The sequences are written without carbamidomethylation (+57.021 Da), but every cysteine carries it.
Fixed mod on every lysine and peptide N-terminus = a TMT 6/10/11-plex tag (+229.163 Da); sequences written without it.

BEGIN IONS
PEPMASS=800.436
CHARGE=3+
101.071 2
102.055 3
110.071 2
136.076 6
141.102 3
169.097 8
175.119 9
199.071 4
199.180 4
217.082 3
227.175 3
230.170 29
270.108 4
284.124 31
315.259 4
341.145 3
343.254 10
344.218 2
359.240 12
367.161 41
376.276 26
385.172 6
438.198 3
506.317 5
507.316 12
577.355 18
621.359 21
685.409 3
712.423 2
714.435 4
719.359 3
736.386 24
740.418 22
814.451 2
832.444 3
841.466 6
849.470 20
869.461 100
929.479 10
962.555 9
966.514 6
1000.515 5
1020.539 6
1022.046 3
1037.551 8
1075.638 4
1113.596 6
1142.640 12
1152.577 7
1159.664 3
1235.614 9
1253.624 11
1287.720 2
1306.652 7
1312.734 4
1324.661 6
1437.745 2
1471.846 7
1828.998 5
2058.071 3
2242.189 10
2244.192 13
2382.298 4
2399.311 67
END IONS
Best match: LYAYEPADTALLLDNMK [confident, 99%]
Mods: only the fixed ones; Intensity explained: 64%; Bond coverage: 16 of 16; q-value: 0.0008; Protein match: Anterior gradient protein 2 homolog (AGR2, O95994); Protein positions: 149-165; Protein's organism: Homo sapiens; Measured neutral mass: 2398.286 Da; Order taken from the database: none
Marked peaks: imm. E 102.055; imm. Y 136.076; internal PA-CO 141.102; internal PA 169.097; internal DT-H2O 199.071; internal LL-CO 199.180; internal DT 217.082; internal LL 227.175; tag ion 230.170; internal PAD 284.124; a1 315.259; b1 343.254; y1 376.276; internal PADT 385.172; b2 506.317; y2 507.316; b3 577.355; y3 621.359; a4 712.423; y4-NH3 719.359; y4 736.386; b4 740.418; y5-NH3 832.444; a5 841.466; y5 849.470; b5 869.461; y6 962.555; b6 966.514; b7 1037.551; y7 1075.638; b8 1152.577; b9-H2O 1235.614; b9 1253.624; b10-H2O 1306.652; b10 1324.661; b11 1437.745

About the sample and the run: Species of origin: Homo sapiens. Experimental condition: material: esophageal biopsy; multiplexed: Barrett's esophagus, paired adjacent normal and non-Barrett's control biopsies. The digesting enzyme was trypsin. Instrument of acquisition: Q Exactive HF-X. Note that fragments of known charge are reported as if singly charged.